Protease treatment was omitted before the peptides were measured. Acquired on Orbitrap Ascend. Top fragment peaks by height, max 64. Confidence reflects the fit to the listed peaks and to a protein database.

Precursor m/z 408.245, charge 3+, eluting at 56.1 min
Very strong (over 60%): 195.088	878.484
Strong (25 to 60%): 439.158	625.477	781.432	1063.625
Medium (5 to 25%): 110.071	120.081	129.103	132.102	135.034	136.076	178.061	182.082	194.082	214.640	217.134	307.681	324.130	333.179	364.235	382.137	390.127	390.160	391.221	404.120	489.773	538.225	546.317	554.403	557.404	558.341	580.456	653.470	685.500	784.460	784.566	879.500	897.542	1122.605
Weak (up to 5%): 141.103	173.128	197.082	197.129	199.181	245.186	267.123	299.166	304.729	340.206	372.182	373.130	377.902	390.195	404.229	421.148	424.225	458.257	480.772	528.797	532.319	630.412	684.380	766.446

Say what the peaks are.
110.071 (Imm-H); 132.102 (y1); 195.088 (b2); 245.186 (y2); 324.130 (b3); 382.137 (internal HED); 421.148 (b4-H2O); 424.225 (b8-H2O(2+)); 439.158 (b4); 480.772 (b9-H2O(2+)); 489.773 (b9(2+)); 538.225 (b5); 546.317 (b10(2+)); 557.404 (y5); 685.500 (y6); 784.566 (y7)

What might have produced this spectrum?
- GHEDVKKALLL (confident, 99%)

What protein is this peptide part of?
DNA replication licensing factor MCM7 (MCM7, P33993), residues 346 to 356.

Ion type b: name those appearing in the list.
b2, b3, b4, b5, b9 and b10.